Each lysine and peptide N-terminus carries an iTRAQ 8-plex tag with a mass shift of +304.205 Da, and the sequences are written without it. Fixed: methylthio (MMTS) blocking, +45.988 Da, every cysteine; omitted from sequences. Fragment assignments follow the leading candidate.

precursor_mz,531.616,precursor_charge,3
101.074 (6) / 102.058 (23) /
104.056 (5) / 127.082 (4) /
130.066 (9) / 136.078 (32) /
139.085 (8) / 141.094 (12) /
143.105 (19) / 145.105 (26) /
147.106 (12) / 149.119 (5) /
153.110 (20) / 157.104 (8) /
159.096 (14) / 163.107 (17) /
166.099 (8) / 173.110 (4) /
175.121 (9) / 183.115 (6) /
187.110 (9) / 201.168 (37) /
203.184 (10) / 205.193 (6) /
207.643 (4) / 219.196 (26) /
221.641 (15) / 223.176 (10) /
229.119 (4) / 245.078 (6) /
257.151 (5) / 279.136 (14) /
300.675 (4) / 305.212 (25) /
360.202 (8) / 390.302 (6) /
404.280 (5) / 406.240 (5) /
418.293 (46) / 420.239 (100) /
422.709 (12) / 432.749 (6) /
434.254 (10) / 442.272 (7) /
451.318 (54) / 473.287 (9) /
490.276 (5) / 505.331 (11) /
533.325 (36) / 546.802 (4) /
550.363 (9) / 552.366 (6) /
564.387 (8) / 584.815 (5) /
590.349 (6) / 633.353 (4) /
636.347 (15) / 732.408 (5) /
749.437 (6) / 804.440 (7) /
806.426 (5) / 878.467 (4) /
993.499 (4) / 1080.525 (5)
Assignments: 175.121: y1 +R, 360.202: y3 +GQ, 473.287: y4 +L, 636.347: y5 +Y, 749.437: y6 +L, 878.467: y7 +E, 993.499: y8 +D, 1080.525: y9 +S, 442.272: b1 +H, 221.641: b1^2+, 300.675: b3^2+ +AS, 422.709: b5^2+ +DE, 732.408: y6-NH3, 136.078: Y immonium, 305.212: tag ion
Peptide call: HASDELYLGQR
P(correct): 65%
Alternatives: HASDEIYLGQR (30%)
These differ only by I and L, which have the same mass.
Precursor neutral mass: 1591.826 Da

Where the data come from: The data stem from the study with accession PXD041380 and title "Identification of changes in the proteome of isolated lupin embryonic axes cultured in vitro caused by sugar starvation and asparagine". Species listed for the study: Lupinus albus and Lupinus mutabilis. The study asks how sugar starvation and asparagine feeding change the proteome of lupin embryonic axes, with a focus on lipid breakdown, peroxisomes and autophagy. Embryonic axes of white lupin and Andean lupin were isolated from imbibed seeds and cultured for 96 h in the dark on Heller medium with or without 60 mM sucrose, each with or without 35 mM asparagine. Proteins were compared by multiplexed iTRAQ labelling in three independent experiments. Enzyme: trypsin. The peptides were measured on Q Exactive.